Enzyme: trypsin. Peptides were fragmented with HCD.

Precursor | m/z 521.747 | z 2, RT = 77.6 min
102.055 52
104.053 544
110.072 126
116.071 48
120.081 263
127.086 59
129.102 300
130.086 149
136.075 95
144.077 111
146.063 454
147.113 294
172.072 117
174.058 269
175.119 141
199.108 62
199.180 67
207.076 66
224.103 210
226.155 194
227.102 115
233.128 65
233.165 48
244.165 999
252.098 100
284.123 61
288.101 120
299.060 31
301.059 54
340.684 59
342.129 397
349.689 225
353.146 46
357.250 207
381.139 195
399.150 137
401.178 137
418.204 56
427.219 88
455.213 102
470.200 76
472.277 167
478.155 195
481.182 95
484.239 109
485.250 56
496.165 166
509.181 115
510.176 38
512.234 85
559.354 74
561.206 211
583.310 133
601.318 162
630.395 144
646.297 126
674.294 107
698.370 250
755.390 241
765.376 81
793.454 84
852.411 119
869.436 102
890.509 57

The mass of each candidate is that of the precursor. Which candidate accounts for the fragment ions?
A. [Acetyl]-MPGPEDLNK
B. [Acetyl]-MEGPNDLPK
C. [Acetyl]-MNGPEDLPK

The answer is C. Totals of matched b and y ions: 3 for A, 6 for B and 11 for C.

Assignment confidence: 99%
Matched peaks: 244.17: y2+, 104.05: M immonium, 146.06: a1+, 342.13: internal PED, 129.10: y1-H2O+, 147.11: y1+, 174.06: b1+, 698.37: y6+, 755.39: y7+, 349.69: y6++, 357.25: y3+, 226.16: y2-H2O+, 472.28: y4+, 601.32: y5+, 130.09: y1-NH3+, 399.15: internal GPED, 583.31: y5-H2O+, 288.10: b2+, 852.41: y8-NH3+, 172.07: internal NG, 227.10: internal PE, 144.08: internal NG-CO, 869.44: y8+, 455.21: internal PEDL, 199.11: internal PE-CO, 284.12: internal GPE, 340.68: y6-H2O++, 102.06: E immonium